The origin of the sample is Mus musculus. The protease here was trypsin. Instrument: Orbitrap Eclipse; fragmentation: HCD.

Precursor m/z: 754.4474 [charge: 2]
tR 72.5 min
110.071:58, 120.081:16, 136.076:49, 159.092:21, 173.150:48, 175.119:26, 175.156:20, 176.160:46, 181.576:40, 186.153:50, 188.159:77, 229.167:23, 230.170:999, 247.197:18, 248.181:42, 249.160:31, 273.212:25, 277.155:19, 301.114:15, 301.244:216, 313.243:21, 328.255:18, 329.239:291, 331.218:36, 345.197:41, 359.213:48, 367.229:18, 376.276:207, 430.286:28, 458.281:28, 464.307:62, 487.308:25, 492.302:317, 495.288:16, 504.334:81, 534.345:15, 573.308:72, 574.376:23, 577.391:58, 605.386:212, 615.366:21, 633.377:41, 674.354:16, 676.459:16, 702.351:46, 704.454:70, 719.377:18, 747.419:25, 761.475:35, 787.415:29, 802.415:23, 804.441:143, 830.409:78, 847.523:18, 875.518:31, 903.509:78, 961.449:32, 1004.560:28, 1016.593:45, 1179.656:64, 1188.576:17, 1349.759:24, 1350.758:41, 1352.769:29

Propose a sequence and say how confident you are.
{"[TMT6plex]-VYLVGNEQK[TMT6plex]": "confident, 99%"}

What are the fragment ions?
376.276 -> y1 +K[TMT6plex]; 504.334 -> y2 +Q; 633.377 -> y3 +E; 747.419 -> y4 +N; 804.441 -> y5 +G; 903.509 -> y6 +V; 1016.593 -> y7 +L; 1179.656 -> y8 +Y; 329.239 -> b1 +[TMT6plex]-V; 492.302 -> b2 +Y; 605.386 -> b3 +L; 704.454 -> b4 +V; 761.475 -> b5 +G; 875.518 -> b6 +N; 1004.560 -> b7 +E; 487.308 -> y2-NH3; 615.366 -> y3-H2O; 787.415 -> y5-NH3; 301.244 -> a1; 464.307 -> a2; 577.391 -> a3; 676.459 -> a4; 847.523 -> a6; 249.160 -> int YL-CO; 277.155 -> int YL; 301.114 -> int GNE; 136.076 -> imm. Y; 230.170 -> whole tag

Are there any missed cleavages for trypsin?
None.